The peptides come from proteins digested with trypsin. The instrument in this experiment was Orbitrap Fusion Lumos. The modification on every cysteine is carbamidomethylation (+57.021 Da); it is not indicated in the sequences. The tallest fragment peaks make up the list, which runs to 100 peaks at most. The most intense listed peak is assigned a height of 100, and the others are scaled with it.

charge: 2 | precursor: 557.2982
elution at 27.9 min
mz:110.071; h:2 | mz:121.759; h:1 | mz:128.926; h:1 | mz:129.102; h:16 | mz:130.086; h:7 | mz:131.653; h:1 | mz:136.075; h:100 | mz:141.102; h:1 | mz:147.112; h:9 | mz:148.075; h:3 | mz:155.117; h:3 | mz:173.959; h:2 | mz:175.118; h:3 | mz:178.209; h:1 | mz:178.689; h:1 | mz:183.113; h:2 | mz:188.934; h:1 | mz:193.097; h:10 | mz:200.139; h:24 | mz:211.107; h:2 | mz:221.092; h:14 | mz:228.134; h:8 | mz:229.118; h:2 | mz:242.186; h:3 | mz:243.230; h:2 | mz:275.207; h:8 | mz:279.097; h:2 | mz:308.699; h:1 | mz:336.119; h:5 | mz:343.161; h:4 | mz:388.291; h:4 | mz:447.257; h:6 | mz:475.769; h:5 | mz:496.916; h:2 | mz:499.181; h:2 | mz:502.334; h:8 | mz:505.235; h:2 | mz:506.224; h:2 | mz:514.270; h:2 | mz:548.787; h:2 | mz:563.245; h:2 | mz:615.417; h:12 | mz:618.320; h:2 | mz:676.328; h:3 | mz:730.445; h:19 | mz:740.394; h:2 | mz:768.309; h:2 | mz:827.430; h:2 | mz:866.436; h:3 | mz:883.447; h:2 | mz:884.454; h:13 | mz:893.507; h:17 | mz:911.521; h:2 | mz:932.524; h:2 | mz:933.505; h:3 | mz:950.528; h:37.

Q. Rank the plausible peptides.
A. YGYDINLKK - confident

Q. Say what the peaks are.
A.
- y1, 147.112
- y2, 275.207
- y3, 388.291
- y4, 502.334
- y5, 615.417
- y6, 730.445
- y7, 893.507
- y7++, 447.257
- y8, 950.528
- y8++, 475.769
- b2, 221.092
- b4, 499.181
- y1-H2O, 129.102
- y1-NH3, 130.086
- y8-H2O, 932.524
- y8-NH3, 933.505
- a2, 193.097
- precursor-NH3++, 548.787
- internal IN-CO, 200.139
- internal IN, 228.134
- internal DI, 229.118
- internal LK, 242.186
- internal YD, 279.097
- internal GYD, 336.119
- internal DIN, 343.161
- internal YDIN, 506.224
- immonium Y, 136.075